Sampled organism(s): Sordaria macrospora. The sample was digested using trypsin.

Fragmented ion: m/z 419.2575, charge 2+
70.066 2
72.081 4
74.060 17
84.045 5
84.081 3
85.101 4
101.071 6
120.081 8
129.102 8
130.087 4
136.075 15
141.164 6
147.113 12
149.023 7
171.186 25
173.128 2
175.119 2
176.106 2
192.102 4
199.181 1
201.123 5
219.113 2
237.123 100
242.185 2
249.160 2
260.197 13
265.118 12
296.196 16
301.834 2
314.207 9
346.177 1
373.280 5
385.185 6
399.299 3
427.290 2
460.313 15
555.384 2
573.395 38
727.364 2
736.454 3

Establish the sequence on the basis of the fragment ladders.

Neutral mass 836.500 Da (precursor m/z 419.2575, 2+).

y ladder from the C-terminus, baseline water + proton = 19.018:
y1 147.113: +128.095 = K
y2 260.197: +113.084 = L/I
y3 373.280: +113.083 = L/I
y4 460.313: +87.033 = S
y5 573.395: +113.082 = L/I
y6 736.454: +163.059 = Y
Spacing between the final y ion and MH+: 101.05 = T

So the match is TYLSLLK, and its mass works out to 836.501 Da. The steps do not tell L from I, so the letters chosen there are not shown by the ladders.

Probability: 99%
Annotated peaks: 147.11 y1; 260.20 y2; 373.28 y3; 460.31 y4; 573.40 y5; 736.45 y6; 265.12 b2; 129.10 y1-H2O; 130.09 y1-NH3; 242.19 y2-H2O; 555.38 y5-H2O; 74.06 a1; 237.12 a2; 173.13 internal LS-CO; 201.12 internal LS; 296.20 internal LSL-H2O; 314.21 internal LSL; 427.29 internal LSLL; 84.08 immonium K-NH3; 136.08 immonium Y